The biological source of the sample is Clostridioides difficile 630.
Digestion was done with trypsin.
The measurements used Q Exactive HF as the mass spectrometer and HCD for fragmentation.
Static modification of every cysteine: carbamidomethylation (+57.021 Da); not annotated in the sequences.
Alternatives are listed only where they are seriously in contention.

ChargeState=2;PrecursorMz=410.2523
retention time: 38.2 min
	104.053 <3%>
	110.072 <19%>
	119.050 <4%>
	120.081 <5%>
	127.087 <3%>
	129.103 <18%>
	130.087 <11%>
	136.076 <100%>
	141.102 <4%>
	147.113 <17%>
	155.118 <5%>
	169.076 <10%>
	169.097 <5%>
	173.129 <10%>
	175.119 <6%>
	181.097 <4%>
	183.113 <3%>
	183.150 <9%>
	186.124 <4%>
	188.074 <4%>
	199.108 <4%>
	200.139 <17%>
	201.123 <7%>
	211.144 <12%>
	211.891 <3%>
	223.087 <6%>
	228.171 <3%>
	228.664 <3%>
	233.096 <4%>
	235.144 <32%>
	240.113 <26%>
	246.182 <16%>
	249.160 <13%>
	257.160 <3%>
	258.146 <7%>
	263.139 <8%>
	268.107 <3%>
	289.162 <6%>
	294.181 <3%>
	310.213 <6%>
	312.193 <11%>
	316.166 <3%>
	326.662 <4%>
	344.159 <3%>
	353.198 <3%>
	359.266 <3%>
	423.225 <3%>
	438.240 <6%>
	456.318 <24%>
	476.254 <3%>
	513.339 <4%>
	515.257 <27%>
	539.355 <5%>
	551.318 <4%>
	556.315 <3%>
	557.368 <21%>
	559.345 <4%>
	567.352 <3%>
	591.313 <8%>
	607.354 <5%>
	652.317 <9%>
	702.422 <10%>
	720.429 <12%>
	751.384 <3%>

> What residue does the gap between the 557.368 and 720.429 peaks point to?
The spacing comes out at 163.061. That corresponds to tyrosine (Y), residue mass 163.063.

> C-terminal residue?
That is lysine (K).

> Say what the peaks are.
m/z 147.113: y1
m/z 246.182: y2
m/z 359.266: y3
m/z 456.318: y4
m/z 228.664: y4 2+
m/z 557.368: y5
m/z 720.429: y6
m/z 263.139: b2
m/z 129.103: y1-H2O
m/z 130.087: y1-NH3
m/z 228.171: y2-H2O
m/z 539.355: y5-H2O
m/z 702.422: y6-H2O
m/z 556.315: b5-H2O
m/z 235.144: a2
m/z 181.097: internal TP-H2O
m/z 183.150: internal PI-CO
m/z 199.108: internal TP
m/z 211.144: internal PI
m/z 294.181: internal TPI-H2O
m/z 310.213: internal PIV
m/z 312.193: internal TPI
m/z 136.076: immonium Y

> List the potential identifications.
VYTPIVK
Reliability: 0.98
Other contenders: -

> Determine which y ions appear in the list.
y1, y2, y3, y4, y5 and y6.

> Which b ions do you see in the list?
b2.

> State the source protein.
Vitamin B12-dependent ribonucleotide reductase (CD630_12610, Q18BC3), residues 558 to 564; the same sequence is also encoded elsewhere (other genes: 1).